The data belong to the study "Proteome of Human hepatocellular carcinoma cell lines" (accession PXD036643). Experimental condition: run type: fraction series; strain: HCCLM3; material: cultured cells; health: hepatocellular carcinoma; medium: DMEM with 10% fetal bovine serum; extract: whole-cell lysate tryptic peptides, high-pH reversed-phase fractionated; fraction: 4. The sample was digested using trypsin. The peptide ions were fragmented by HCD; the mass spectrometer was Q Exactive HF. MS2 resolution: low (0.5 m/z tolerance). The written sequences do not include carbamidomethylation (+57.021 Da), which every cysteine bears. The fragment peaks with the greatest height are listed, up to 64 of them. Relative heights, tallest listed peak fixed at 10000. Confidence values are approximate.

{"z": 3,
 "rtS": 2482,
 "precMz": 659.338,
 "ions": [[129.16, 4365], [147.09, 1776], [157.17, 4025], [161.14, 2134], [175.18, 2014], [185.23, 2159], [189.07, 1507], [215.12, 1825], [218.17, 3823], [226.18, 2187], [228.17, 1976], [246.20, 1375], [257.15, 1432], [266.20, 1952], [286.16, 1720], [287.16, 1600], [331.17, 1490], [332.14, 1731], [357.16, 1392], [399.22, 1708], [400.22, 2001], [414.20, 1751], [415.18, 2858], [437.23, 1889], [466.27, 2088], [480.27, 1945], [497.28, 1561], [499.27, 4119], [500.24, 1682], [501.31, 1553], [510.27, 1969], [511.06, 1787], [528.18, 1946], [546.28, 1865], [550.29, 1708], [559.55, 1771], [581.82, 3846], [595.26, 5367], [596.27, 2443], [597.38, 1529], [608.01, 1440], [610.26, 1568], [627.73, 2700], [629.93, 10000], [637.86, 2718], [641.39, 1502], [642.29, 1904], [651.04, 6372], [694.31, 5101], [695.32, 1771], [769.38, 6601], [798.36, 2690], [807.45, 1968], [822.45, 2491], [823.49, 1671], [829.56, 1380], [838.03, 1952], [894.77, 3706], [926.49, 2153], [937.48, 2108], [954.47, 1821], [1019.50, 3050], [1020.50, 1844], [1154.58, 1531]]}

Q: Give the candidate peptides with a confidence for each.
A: GMLQRPDQLDKVEQYR (secure)

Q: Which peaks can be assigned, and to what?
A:
595.26: y4
694.31: y5
157.17: y1-H2O
894.77: y14++
798.36: b7
822.45: y6
596.27: y4 isotope
926.49: b8
937.48: y7
466.27: y3
175.18: y1
838.03: y13++
695.32: y5 isotope
823.49: y6 isotope
1154.58: b10
189.07: b2

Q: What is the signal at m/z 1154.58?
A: For m/z 1154.58, the assignment is b10: the first 10 residues (GMLQRPDQLD), charge 1+.

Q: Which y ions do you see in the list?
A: y1, y3, y4, y5, y6, y7, y13 and y14.

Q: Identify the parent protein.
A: Exocyst complex component 3 (EXOC3, O60645), residues 18 to 33.

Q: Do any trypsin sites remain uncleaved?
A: Cleavage was missed after K11, for a total of 1.